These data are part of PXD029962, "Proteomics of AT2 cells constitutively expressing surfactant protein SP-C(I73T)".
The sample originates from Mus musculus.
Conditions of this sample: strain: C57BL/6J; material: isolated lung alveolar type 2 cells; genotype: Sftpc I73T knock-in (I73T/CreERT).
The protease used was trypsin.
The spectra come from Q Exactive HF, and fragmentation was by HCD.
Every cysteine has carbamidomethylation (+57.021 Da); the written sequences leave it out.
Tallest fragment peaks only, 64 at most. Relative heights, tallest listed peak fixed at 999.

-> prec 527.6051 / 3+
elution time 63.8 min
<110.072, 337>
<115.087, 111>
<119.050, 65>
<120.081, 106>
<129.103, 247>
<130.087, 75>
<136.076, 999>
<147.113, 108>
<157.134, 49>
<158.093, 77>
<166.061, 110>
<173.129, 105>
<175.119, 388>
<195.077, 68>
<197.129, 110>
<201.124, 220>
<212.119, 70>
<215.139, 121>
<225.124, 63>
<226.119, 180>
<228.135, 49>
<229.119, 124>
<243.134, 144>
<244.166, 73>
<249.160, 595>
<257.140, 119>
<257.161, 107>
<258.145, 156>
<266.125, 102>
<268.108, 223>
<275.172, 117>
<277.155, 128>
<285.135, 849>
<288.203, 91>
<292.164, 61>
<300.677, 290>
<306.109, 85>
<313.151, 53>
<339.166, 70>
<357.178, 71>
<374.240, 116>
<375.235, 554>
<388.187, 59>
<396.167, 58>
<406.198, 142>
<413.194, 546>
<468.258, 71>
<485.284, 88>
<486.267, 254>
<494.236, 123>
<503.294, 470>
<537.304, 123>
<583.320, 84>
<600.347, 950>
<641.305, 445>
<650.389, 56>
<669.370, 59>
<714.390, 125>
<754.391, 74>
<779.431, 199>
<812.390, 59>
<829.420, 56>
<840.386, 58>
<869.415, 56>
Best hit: LEPFIFDDQTSLR, probability 45% / LEPFIFDDTQSLR, probability 45%
Two adjacent residues could be the other way round.
Neutral mass: 1579.793 Da
Fragment matches for the leading candidate: 175.119 -> y(1), 288.203 -> y(2), 375.235 -> y(3), 243.134 -> b(2), 158.093 -> y(1)-17, 225.124 -> b(2)-18, 215.139 -> a(2), 120.081 -> imm. F